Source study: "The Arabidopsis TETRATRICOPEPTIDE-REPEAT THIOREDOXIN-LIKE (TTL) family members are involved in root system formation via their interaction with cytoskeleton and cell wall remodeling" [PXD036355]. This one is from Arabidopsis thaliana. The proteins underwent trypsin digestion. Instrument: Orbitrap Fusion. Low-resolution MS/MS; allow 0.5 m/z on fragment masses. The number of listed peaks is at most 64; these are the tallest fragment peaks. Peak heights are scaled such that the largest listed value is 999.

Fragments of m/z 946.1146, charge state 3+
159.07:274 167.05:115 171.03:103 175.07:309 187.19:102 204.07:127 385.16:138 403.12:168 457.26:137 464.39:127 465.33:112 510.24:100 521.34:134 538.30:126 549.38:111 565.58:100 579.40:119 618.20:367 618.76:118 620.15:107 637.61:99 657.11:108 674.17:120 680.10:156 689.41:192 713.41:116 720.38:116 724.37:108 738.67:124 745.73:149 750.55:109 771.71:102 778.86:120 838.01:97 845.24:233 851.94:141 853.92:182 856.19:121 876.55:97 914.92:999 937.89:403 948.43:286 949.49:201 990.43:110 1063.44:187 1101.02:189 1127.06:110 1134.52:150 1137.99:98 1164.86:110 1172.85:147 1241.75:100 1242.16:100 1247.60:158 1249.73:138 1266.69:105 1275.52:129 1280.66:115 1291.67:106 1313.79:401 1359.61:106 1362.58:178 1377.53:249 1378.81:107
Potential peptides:
1. IGIAH[+57.0215]SPAWFEAHDLADSQDGASIDR - 0.60
Neutral mass: 2835.322 Da
Annotation:
| m/z | ion |
|---|---|
| 914.92 | y17-H2O++ |
| 618.20 | y6 |
| 175.07 | y1 |
| 948.43 | y9 |
| 159.07 | imm W |
| 949.49 | y9 isotope |
| 1101.02 | y20++ or b20-H2O++ |
| 1063.44 | y10 |
| 1362.58 | y13 |
| 403.12 | y3 |
| 1247.60 | y12 |
| 1134.52 | y11 |
| 851.94 | b15++ or y23+++ |
| 385.16 | y3-H2O |
| 521.34 | a5 |
| 549.38 | b5 |
| 990.43 | b9 |
| 750.55 | y14++ |
| 1266.69 | b11 |
| 171.03 | b2 |
| 1241.75 | y22++ |